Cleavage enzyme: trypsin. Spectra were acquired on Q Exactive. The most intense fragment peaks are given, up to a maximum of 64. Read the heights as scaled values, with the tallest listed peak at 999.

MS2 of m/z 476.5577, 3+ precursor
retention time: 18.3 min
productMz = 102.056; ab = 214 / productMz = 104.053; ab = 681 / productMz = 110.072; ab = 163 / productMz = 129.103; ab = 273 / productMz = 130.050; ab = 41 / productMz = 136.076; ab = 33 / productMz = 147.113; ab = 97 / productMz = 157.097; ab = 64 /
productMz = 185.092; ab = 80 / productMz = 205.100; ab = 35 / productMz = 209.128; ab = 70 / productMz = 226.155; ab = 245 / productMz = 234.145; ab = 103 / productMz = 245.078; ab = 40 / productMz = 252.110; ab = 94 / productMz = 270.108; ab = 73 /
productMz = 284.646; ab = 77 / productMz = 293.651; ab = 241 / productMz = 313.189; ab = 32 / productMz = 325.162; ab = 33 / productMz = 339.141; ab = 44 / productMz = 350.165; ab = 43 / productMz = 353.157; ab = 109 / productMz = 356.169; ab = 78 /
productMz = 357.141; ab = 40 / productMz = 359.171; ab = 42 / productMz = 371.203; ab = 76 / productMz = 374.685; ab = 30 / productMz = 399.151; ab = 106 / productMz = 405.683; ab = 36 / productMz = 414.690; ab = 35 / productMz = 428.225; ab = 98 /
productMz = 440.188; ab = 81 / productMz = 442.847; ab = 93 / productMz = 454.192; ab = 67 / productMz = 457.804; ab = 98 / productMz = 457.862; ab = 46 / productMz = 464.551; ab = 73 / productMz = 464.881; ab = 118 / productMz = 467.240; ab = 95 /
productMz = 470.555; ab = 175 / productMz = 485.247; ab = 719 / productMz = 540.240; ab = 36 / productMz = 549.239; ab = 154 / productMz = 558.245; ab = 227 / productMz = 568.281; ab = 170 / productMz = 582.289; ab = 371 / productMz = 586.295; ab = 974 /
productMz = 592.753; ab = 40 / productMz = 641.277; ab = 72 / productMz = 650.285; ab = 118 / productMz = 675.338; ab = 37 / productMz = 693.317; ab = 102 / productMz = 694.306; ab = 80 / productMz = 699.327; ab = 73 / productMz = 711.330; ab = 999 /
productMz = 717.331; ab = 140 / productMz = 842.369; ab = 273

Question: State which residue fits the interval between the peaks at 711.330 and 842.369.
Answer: The gap equals 131.039 and corresponds to methionine (M), which has a residue mass of 131.040.

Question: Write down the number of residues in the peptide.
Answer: 14 amino acid residues.

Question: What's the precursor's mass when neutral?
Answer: 1426.651 Da, where the mass equals 3 times (m/z − 1.00728).

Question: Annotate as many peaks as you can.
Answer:
m/z 102.056: immonium E
m/z 104.053: immonium M
m/z 110.072: immonium H
m/z 129.103: y1-H2O
m/z 147.113: y1
m/z 157.097: b3(2+)
m/z 185.092: int PS
m/z 209.128: b2-NH3
m/z 226.155: b2
m/z 234.145: y2
m/z 245.078: int DE
m/z 252.110: int GGH
m/z 270.108: int PGD
m/z 284.646: y6-H2O(2+)
m/z 293.651: y6(2+)
m/z 313.189: b3
m/z 339.141: int GGHS
m/z 350.165: y7-H2O(2+)
m/z 353.157: int TGGH
m/z 356.169: b7(2+)
m/z 357.141: int SPGD
m/z 359.171: y7(2+)
m/z 371.203: y3
m/z 399.151: int PGDE
m/z 414.690: y8-H2O(2+)
m/z 428.225: y4
m/z 454.192: int PSPGD
m/z 467.240: y5-H2O
m/z 470.555: prec-H2O(3+)
m/z 485.247: y5
m/z 549.239: y11-H2O(2+)
m/z 558.245: y11(2+)
m/z 568.281: y6-H2O
m/z 582.289: b6
m/z 586.295: y6
m/z 592.753: y12-H2O(2+)
m/z 641.277: b13(2+)
m/z 650.285: y13(2+)
m/z 693.317: b7-H2O
m/z 694.306: b7-NH3
m/z 699.327: y7-H2O
m/z 711.330: b7
m/z 717.331: y7
m/z 842.369: b8

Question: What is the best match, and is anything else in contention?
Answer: KPSPGDEMTGGHSK, confident, 99%

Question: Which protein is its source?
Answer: Eukaryotic translation initiation factor 3 subunit 7 (TGVEG_317720B, V4YY60), residues 99 to 112.

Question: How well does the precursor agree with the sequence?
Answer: The m/z should be 476.5576 in theory, so the error is +0.1 ppm.

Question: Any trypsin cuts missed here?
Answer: It has none.

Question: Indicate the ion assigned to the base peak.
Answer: Peak m/z 711.330 -> b7: the first 7 residues (KPSPGDE), charge 1+.